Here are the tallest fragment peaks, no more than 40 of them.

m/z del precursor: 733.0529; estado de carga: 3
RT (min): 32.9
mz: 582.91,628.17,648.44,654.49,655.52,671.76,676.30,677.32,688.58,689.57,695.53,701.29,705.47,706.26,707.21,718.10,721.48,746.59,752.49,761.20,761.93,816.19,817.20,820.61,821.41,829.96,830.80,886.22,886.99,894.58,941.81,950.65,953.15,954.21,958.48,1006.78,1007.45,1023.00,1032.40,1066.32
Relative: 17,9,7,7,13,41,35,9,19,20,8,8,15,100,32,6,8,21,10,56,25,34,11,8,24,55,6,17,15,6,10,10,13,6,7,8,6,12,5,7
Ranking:
  LALQLHPDR(+6.02)NPDDPQAQEK(+6.02) | near certain
Monoisotopic mass: 2196.1326 Da
Precursor mass error: +1.9 ppm
Intensity explained: 62%
Bond coverage: 12 of 18
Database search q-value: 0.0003
Species: Mus musculus
Precursor neutral mass: 2196.137 Da
Order not fixed by the main ion series: Q4-L5, P7-D8, R9-N10, P11-D12, P14-A16
Interpreted peaks:
ion	m/z
b10^2+	582.91
y11^2+	655.52
y17^3+	671.76
b6	676.30
b6 isotope	677.32
y18^3+	695.53
y6	706.26
y6 isotope	707.21
b13^2+	746.59
y13^2+	761.20
y7	821.41
y14^2+	829.96
b16^2+	894.58
y16^2+	950.65
b17^2+	958.48
y17^2+	1006.78
b18^2+	1023.00

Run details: The sample comes from Mus musculus. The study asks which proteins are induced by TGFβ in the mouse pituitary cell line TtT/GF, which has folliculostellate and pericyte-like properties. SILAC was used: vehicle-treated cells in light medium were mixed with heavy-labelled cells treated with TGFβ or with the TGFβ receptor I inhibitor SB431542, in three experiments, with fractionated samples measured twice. Conditions of this sample: strain: TtT/GF; material: cultured cells; silac mix: vehicle (light) and SB431542 TGFβ receptor I inhibitor (heavy); fraction: fraction 5. The enzyme used for digestion was trypsin. Tandem mass spectra were obtained on LTQ Orbitrap. Fragment tolerance: 0.5 m/z.